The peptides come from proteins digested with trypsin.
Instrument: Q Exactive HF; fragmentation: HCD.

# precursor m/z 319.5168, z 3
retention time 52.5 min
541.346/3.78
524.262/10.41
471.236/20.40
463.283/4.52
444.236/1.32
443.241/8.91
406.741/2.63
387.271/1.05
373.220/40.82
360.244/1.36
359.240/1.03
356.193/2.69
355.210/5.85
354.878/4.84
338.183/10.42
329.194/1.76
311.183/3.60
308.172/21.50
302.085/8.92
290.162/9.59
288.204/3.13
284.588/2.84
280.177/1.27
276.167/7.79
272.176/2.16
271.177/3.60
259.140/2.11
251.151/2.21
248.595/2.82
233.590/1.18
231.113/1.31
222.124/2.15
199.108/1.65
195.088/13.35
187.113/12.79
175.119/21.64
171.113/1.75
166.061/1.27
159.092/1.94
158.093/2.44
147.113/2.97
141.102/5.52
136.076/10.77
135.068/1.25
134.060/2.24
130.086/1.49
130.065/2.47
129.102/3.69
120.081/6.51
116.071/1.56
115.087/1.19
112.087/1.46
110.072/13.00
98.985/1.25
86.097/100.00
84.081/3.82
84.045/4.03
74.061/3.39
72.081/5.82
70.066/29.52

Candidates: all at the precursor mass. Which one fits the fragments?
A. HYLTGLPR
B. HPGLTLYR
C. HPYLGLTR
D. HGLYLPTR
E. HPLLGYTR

Select D (HGLYLPTR). Matched b and y ions by option: 2 for A, 2 for B, 3 for C, 7 for D and 2 for E.

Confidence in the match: 99%
Assigned peaks: 175.12 is y1, 276.17 is y2, 373.22 is y3, 187.11 is y3++, 195.09 is b2, 308.17 is b3, 471.24 is b4, 158.09 is y1-NH3, 259.14 is y2-NH3, 355.21 is y3-H2O, 356.19 is y3-NH3, 290.16 is b3-H2O, 280.18 is a3, 443.24 is a4, 171.11 is GL internal, 199.11 is PT internal, 70.07 is imm(P), 74.06 is imm(T), 86.10 is imm(L/I), 110.07 is imm(H), 112.09 is imm(R-NH3), 136.08 is imm(Y)